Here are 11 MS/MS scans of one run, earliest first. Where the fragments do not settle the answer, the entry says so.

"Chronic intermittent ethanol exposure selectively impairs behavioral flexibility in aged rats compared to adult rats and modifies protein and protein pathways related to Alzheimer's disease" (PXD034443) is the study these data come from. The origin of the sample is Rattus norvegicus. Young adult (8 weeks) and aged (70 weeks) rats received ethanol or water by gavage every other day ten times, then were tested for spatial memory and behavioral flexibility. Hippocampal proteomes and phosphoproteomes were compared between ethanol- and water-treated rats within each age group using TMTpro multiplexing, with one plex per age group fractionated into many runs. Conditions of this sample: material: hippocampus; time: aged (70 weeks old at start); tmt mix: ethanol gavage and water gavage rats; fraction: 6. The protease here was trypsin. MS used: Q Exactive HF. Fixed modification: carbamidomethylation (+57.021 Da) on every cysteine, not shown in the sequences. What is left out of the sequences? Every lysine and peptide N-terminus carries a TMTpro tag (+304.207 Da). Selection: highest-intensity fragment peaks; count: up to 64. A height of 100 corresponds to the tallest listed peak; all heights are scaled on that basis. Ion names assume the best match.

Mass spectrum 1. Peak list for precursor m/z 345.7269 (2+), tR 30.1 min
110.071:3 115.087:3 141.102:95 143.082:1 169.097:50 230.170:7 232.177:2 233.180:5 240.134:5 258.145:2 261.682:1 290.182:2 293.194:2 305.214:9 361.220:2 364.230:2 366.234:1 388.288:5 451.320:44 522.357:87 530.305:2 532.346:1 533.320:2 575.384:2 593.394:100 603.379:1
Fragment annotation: none made
Hits: no peptide assigned

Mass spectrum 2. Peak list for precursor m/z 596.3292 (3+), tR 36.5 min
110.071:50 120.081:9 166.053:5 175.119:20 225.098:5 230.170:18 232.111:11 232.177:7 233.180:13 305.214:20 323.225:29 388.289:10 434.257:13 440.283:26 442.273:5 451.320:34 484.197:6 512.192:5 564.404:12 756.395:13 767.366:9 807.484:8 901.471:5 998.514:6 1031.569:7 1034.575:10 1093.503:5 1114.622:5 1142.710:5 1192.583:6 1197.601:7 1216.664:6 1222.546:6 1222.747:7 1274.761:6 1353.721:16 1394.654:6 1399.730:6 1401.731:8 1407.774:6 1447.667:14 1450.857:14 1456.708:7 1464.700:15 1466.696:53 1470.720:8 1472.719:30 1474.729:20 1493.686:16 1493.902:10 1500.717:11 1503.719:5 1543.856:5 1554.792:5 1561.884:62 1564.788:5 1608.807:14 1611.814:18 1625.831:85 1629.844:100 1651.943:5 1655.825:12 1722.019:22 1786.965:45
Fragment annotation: none made
Hits: not identified

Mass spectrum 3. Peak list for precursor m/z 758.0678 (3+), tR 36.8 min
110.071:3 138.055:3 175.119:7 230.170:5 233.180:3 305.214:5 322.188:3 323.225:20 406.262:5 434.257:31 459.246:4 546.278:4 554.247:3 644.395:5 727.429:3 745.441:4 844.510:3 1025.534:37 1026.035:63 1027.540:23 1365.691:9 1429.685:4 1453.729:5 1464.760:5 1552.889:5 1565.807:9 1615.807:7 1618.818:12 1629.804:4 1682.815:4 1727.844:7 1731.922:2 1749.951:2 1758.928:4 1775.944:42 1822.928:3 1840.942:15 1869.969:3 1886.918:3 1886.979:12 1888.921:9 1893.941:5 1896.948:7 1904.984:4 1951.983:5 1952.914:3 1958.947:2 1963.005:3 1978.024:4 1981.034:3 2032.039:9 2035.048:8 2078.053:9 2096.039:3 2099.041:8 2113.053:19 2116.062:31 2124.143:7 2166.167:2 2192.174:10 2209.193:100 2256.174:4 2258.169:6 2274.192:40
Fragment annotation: none made
Hits: no reliable match

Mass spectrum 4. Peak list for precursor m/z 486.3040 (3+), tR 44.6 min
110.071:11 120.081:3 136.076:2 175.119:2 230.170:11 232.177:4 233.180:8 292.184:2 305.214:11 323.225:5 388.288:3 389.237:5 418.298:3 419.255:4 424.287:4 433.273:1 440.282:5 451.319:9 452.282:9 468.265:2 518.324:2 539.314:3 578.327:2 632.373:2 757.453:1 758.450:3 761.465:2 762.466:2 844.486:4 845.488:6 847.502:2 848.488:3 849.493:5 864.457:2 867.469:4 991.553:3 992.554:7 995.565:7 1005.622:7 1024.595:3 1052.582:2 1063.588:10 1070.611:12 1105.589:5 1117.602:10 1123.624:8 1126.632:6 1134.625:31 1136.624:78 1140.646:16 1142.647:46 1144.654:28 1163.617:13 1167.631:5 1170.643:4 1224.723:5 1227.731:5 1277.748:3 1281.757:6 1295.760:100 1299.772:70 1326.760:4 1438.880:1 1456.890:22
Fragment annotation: none made
Hits: no confident match

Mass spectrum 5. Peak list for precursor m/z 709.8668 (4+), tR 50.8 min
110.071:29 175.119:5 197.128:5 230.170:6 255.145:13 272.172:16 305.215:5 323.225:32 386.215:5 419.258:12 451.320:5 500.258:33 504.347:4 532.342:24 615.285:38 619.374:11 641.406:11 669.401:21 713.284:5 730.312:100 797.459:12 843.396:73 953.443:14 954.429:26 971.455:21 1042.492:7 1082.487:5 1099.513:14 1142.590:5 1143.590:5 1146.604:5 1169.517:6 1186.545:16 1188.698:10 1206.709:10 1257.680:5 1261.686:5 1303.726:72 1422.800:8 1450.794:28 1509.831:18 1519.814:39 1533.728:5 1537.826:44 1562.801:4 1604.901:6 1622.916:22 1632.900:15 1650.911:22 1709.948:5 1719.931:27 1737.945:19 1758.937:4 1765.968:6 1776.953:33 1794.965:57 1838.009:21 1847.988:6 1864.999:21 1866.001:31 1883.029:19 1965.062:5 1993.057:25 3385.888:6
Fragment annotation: none made
Hits: no peptide assigned

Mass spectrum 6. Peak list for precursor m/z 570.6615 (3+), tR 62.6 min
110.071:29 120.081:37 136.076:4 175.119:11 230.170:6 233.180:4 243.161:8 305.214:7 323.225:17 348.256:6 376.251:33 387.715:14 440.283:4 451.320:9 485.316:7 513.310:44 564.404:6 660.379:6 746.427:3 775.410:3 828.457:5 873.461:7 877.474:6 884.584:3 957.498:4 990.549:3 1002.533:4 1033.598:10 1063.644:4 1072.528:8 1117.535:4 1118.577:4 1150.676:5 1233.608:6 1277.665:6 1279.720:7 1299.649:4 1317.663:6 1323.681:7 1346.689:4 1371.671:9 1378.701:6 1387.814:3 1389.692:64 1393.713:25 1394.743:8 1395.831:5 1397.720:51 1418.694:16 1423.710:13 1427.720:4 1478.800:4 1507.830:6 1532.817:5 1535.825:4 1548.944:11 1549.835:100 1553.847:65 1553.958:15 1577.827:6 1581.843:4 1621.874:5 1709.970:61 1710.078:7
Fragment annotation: none made
Hits: none found

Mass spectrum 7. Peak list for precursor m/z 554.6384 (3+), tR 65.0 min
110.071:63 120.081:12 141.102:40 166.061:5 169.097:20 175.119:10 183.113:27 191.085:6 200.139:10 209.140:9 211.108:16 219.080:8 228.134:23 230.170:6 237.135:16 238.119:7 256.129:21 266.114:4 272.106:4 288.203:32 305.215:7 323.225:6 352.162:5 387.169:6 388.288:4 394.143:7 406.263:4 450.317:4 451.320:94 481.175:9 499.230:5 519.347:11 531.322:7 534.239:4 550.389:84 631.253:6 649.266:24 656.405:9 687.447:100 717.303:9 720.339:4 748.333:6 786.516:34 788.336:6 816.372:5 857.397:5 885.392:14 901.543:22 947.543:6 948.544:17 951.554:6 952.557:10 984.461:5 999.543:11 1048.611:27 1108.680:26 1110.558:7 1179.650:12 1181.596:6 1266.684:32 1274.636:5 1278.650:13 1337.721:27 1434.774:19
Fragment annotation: none made
Hits: unknown

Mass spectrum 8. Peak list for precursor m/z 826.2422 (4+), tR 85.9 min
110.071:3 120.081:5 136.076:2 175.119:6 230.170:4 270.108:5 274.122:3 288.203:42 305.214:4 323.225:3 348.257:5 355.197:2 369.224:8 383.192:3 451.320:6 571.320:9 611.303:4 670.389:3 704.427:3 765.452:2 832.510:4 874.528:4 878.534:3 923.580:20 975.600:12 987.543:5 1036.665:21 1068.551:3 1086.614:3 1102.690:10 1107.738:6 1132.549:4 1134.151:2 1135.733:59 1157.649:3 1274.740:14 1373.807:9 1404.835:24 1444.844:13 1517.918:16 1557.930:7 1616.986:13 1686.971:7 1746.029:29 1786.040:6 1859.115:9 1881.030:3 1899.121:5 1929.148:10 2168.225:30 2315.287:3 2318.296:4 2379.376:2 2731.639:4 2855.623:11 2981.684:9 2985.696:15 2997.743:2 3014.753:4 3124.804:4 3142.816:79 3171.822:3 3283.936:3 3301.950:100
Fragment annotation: none made
Hits: unknown

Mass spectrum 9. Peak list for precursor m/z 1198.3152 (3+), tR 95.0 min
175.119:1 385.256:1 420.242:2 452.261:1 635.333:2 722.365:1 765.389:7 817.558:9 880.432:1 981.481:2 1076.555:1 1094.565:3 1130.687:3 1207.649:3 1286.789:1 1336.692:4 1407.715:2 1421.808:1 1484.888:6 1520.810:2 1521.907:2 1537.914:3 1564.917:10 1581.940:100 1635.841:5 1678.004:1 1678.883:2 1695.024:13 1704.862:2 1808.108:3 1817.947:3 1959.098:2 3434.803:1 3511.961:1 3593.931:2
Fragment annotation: none made
Hits: no reliable match

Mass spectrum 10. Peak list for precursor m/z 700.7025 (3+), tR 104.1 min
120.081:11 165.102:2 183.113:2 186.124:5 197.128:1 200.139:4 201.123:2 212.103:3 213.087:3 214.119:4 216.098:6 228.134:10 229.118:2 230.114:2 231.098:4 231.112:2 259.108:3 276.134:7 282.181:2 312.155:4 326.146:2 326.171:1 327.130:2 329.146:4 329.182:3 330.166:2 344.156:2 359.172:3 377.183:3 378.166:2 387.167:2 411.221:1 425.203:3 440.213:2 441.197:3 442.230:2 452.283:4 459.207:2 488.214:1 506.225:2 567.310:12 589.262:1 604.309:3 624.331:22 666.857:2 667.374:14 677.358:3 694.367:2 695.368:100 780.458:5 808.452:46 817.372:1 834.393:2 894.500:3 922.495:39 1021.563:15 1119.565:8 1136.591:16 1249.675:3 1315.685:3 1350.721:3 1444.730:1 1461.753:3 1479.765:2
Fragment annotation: none made
Hits: no peptide assigned

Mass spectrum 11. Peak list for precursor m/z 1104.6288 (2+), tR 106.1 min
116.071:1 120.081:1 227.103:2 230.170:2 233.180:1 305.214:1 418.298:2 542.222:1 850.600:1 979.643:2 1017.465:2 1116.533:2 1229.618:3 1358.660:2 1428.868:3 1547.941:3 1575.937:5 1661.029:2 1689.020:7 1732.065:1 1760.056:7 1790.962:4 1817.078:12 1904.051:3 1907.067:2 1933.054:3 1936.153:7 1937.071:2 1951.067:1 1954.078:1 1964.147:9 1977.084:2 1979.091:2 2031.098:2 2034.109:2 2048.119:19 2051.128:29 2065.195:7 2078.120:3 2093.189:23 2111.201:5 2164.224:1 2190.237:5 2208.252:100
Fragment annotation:
mz,ion
1358.660,y12
1790.962,y13
418.298,b1
850.600,b2
1937.071,b12
2034.109,b13
2208.252,p
305.214,cleaved tag
Hits:
#1 IKTDHPSGLQNHPR - 55%